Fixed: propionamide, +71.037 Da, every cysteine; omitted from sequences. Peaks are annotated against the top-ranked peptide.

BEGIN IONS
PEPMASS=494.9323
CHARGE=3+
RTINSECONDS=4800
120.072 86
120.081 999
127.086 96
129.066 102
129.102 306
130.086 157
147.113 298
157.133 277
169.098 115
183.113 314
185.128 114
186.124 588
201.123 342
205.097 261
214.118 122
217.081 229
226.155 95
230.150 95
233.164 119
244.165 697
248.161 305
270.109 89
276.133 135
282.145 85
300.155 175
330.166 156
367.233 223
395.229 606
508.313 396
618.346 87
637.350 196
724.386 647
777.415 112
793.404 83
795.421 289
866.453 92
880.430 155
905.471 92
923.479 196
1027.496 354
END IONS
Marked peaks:
m/z 147.113: y1 +K
m/z 248.161: y2 +T
m/z 395.229: y3 +F
m/z 508.313: y4 +L
m/z 637.350: y5 +E
m/z 724.386: y6 +S
m/z 795.421: y7 +A
m/z 866.453: y8 +A
m/z 923.479: y9 +G
m/z 300.155: b3 +EVA
m/z 129.102: y1-H2O
m/z 130.086: y1-NH3
m/z 230.150: y2-H2O
m/z 777.415: y7-H2O
m/z 905.471: y9-H2O
m/z 282.145: b3-H2O
m/z 201.123: a2
m/z 129.066: int. GA
m/z 157.133: int. AI-CO
m/z 185.128: int. AI
m/z 205.097: int. FG
m/z 217.081: int. SE
m/z 276.133: int. FGA
m/z 330.166: int. SEL
m/z 120.081: F immonium
Candidate peptides: {"EVAIFGAASELFTK": "very high, 99%"}
PTMs: none | Chemical formula: C69H107N15O21 | Monoisotopic mass: 1481.7766 Da | Error: -1.0 ppm | Intensity explained: 67% | Bond coverage: 10 of 13 | Organism: Bos taurus | Precursor neutral mass: 1481.775 Da | Residues the ladder does not order: E1-A3, I4-F5

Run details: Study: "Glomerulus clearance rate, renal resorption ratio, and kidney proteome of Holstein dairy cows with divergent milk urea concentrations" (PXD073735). Sample species: Bos taurus. Experimental condition: strain: German Holstein; material: kidney cortex and medulla; medium: total mixed ration, 15% crude protein. Digestion: trypsin. Spectra were acquired on Q Exactive HF.